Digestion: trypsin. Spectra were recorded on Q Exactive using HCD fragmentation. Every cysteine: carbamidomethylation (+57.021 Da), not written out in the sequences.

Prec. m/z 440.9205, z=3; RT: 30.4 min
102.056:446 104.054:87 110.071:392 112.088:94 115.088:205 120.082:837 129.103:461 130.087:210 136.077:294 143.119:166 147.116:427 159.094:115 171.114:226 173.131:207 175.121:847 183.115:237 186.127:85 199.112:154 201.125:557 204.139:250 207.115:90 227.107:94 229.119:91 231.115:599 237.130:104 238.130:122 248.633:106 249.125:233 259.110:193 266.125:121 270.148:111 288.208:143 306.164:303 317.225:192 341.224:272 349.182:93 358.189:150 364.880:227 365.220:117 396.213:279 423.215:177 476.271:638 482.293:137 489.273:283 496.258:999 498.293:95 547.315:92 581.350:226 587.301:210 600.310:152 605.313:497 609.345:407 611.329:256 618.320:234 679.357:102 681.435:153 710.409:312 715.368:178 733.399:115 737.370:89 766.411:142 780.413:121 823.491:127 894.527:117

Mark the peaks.
- 175.121: y1
- 482.293: y4
- 306.164: y5(2+)
- 823.491: y7
- 894.527: y8
- 498.293: y9(2+)
- 364.880: y10(3+)
- 229.119: b2
- 611.329: b6
- 710.409: b7
- 489.273: y9-18(2+)
- 102.056: a1
- 201.125: a2
- 270.148: internal PTA
- 110.071: immonium H
- 112.088: immonium R-17

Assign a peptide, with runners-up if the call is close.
{"EVPTALVEAHVR": "99%"}